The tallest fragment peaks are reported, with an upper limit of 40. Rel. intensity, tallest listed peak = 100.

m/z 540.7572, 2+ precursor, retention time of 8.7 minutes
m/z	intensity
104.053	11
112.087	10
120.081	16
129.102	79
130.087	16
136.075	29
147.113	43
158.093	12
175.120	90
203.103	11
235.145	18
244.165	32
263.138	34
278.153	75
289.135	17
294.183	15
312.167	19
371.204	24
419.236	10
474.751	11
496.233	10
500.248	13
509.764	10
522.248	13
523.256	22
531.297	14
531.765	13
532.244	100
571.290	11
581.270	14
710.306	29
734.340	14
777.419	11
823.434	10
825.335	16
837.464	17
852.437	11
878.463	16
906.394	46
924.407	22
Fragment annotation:
R-17 immonium	112.087
Y immonium	136.075
y1-17	158.093
y1	175.120
b3	371.204
b4	500.248
precursor-17^2	532.244
b5	571.290
y5	581.270
y6	710.306
b6	734.340
y7	825.335
b8	906.394
y8	924.407
Possible identities:
1. RVDEAYGDR, probability 99%
Calculated monoisotopic mass: 1079.4996 Da
Share of listed intensity explained: 44%
Backbone bonds with an ion: 7 of 8
Source protein: Glycine dehydrogenase (decarboxylating) (gcvP, F0RED0)
Protein positions: 927-935
Neutral mass: 1079.500 Da
Order taken from the database: G7-D8

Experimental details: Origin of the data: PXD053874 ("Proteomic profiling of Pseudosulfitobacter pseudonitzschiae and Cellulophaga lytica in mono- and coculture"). Species listed for the study: Cellulophaga lytica and Pseudosulfitobacter pseudonitzschiae. The sample: material: cells from agar colonies; medium: RMAR agar (1.2% agar). The proteins were cleaved with trypsin. MS2 spectra: HCD, acquired on Orbitrap Exploris 480.